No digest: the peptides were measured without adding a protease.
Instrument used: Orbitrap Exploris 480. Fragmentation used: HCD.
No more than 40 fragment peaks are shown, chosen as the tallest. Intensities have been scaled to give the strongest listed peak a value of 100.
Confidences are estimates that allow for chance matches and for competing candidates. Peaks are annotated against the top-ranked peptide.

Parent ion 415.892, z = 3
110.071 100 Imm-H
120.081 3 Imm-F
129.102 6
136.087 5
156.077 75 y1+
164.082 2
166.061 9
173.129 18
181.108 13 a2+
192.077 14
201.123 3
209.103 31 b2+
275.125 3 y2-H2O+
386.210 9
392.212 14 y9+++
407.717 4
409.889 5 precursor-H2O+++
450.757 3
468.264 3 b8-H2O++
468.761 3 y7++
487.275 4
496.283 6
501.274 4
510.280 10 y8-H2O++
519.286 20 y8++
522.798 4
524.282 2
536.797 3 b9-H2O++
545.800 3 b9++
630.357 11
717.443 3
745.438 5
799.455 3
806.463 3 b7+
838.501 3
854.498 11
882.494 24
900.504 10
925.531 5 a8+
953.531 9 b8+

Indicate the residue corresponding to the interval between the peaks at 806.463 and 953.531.
The match is phenylalanine (F): gap 147.068, residue mass 147.068.

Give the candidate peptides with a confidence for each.
* AHTNLRLFHH | 99%